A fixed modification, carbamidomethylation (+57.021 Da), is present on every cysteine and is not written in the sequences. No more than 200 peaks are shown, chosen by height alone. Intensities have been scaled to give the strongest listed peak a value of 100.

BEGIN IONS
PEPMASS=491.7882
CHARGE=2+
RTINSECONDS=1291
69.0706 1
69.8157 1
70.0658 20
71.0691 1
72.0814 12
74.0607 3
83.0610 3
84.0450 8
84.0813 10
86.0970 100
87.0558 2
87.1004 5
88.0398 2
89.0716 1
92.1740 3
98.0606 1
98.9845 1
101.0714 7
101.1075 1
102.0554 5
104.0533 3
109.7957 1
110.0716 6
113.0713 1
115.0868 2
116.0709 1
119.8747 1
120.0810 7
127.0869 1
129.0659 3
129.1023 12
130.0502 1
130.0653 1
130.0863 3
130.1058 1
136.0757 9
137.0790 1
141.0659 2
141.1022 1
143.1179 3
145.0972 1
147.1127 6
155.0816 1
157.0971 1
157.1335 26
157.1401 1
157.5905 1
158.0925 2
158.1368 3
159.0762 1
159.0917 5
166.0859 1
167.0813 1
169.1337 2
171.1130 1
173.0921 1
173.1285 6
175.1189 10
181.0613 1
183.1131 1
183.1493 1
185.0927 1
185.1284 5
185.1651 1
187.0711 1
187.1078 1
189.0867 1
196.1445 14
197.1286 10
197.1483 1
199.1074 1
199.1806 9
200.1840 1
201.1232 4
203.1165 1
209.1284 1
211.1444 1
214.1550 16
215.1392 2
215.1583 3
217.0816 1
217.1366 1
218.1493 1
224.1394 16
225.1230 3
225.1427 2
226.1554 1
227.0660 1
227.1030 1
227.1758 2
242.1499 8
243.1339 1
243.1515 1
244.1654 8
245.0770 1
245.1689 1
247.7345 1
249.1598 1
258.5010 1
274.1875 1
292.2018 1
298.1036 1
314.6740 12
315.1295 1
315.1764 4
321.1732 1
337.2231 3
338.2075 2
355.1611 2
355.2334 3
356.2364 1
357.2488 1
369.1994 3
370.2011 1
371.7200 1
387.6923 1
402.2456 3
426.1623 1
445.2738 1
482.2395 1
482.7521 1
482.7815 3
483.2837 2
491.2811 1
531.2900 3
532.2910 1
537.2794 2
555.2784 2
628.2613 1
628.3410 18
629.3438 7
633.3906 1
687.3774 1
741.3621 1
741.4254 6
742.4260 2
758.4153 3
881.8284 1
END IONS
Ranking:
- QLLPEQVR, probability 99%
Modified residues: none
Mass error: +1.1 ppm
Explained intensity: 59%
Backbone bonds with an ion: 6 of 7
Neutral mass: 981.562 Da
Matched peaks: Imm-P 70.0658; Imm-P M+1 71.0691; Imm-V 72.0814; Imm-E-H2O 84.0450; Imm-L/I 86.0970; Imm-L/I M+1 87.1004; a1+ 101.0714; Imm-E 102.0554; y1-NH3+ 158.0925; y1+ 175.1189; LP-CO internal 183.1493; PE-CO internal 199.1074; LL-CO internal 199.1806; LL-CO internal M+1 200.1840; LP internal 211.1444; a2+ 214.1550; a2+ M+1 215.1583; b2-H2O+ 224.1394; b2-NH3+ 225.1230; b2-H2O+ M+1 225.1427; PE internal 227.1030; LL internal 227.1758; b2+ 242.1499; b2+ M+1 243.1515; y2+ 274.1875; y5++ 314.6740; y5++ M+1 315.1764; b3-H2O+ 337.2231; b3-NH3+ 338.2075; PEQ internal 355.1611; b3+ 355.2334; b3+ M+1 356.2364; y3+ 402.2456; parent-H2O++ 482.7815; parent-H2O++ M+1 483.2837; y4+ 531.2900; y4+ M+1 532.2910; y5+ 628.3410; y5+ M+1 629.3438; y6+ 741.4254; y6+ M+1 742.4260

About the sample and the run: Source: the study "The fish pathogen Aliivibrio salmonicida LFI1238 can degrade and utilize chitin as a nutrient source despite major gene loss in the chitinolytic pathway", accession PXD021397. The sample originates from Aliivibrio salmonicida LFI1238. Conditions of this sample: strain: LFI1238; medium: minimal medium with 1% beta-chitin as sole carbon source; time: mid-exponential phase. The digestion used trypsin. The measurements used Q Exactive as the mass spectrometer and HCD for fragmentation.